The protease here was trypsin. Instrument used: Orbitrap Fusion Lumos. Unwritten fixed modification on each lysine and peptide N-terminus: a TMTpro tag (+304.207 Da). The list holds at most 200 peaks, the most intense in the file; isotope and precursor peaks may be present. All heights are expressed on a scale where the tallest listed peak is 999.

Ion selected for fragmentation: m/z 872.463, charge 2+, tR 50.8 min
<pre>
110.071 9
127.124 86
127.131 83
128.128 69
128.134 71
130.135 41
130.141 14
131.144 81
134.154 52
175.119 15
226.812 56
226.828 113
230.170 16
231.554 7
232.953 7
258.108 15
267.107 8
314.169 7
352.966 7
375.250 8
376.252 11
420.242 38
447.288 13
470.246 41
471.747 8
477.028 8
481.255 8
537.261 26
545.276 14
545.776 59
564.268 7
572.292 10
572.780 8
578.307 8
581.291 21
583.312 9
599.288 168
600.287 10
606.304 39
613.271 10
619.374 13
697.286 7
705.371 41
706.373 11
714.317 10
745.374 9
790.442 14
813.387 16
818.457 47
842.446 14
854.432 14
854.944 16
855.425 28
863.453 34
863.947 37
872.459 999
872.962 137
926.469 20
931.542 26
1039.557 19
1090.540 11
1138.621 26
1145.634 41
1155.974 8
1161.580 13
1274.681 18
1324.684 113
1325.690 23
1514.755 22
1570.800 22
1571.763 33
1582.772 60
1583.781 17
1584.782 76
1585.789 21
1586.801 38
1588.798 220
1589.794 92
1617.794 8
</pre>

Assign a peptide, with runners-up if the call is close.
DGEVIIVDEHTGR
Estimated probability: 99%

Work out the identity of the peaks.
[(872.459, "p(2+)"), (599.288, "y5"), (872.962, "p(2+) 13C"), (1324.684, "y12"), (127.124, "tag reporter"), (127.131, "tag reporter"), (131.144, "tag reporter"), (128.134, "tag reporter"), (128.128, "tag reporter"), (134.154, "tag reporter"), (818.457, "b5"), (705.371, "b4"), (470.246, "y4"), (1145.634, "b8"), (130.135, "tag reporter"), (606.304, "b3"), (420.242, "b1"), (863.947, "p-H2O(2+) 13C"), (863.453, "p-H2O(2+)"), (931.542, "b6"), (1138.621, "y10"), (1325.690, "y12 13C"), (926.469, "y8"), (1039.557, "y9"), (1274.681, "b9"), (813.387, "y7"), (175.119, "y1"), (130.141, "tag reporter"), (706.373, "b4 13C"), (714.317, "y6"), (600.287, "y5 13C"), (110.071, "imm. H"), (267.107, "internal EH"), (578.307, "a3"), (697.286, "y6-NH3")]

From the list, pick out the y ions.
y1, y4, y5, y6, y7, y8, y9, y10 and y12.

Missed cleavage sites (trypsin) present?
It has none.

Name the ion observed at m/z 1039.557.
The annotation at m/z 1039.557 is y9, which stands for the last 9 residues (IIVDEHTGR), charge 1+.